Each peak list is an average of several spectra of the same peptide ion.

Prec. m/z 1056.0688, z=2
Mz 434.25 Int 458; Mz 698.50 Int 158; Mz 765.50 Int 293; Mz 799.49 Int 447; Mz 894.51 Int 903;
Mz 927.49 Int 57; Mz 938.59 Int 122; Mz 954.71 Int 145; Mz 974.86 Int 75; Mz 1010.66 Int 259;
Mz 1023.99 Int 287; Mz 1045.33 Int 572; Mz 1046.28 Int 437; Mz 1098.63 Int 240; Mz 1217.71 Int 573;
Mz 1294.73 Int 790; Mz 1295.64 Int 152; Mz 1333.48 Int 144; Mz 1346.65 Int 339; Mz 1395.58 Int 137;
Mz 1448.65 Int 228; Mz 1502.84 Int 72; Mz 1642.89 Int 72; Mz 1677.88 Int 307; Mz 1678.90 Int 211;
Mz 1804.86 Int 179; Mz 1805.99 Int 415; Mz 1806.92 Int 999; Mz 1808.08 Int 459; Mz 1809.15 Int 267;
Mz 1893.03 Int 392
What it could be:
1. [iTRAQ8plex]-ELFAEFGTITSC[Carbamidomethyl]K[iTRAQ8plex] (very strong, 99%)
Modifications: an iTRAQ 8-plex tag on the N-terminus, carbamidomethylation on C12 and an iTRAQ 8-plex tag on K13 | Formula: C81[13C]14H151N21[15N]2O28S | Theoretical neutral mass: 2110.1230 Da | Explained intensity: 49% | Cleavages seen: 6 of 12 | From protein: Polyadenylate-binding protein 4 (PAB4, O22173) | Location: 346-358 | Stretches of unproven order: L2-A4, F6-G7, T8-I9, S11-K13
Interpreted peaks: b(1) (434.25), y(3) (698.50), b(4) (765.50), y(4) (799.49), b(5) (894.51), b(7) (1098.63), y(8) (1217.71), b(9)-H2O (1294.73), b(9)-H2O 13C (1295.64), y(9) (1346.65), b(12)-H2O (1642.89), y(12) (1677.88), y(12) 13C (1678.90)

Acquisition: Taxon: Arabidopsis thaliana. These are CID spectra. Fragments were measured at unit resolution, so match them within 0.5 m/z.